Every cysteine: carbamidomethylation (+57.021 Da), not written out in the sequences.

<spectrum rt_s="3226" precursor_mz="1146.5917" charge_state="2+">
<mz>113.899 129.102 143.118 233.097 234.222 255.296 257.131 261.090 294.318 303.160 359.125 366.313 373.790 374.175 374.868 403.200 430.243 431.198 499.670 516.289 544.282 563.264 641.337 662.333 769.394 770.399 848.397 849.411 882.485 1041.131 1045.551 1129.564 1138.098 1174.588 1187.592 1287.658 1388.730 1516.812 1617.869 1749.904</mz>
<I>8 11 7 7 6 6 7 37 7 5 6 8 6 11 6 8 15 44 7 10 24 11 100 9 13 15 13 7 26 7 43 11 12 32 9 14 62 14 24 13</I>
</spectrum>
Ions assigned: y6 641.337; y12 1388.730; b4 431.198; y9 1045.551; int. ME 261.090; y10 1174.588; y8 882.485; b5 544.282; y14 1617.869; y4 430.243; y11 1287.658; y13 1516.812; y7 769.394; p-17(2+) 1138.098; int. MEI 374.175; a5 516.289; a4 403.200; int. MT 233.097; a2 143.118
Likeliest peptide: AVMEIMTKTIEYLQPNPASR, high, 99%
Explained intensity: 74%
Backbone bonds with an ion: 12 of 19
From protein: Endophilin-A1 (SH3GL2, Q99962)
Precursor neutral mass: 2291.169 Da
Residues whose order the peaks leave open: A1-E4, P15-N16, P17-R20

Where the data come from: The sample was obtained from Homo sapiens. Digestion protease: trypsin. Fragmentation = HCD.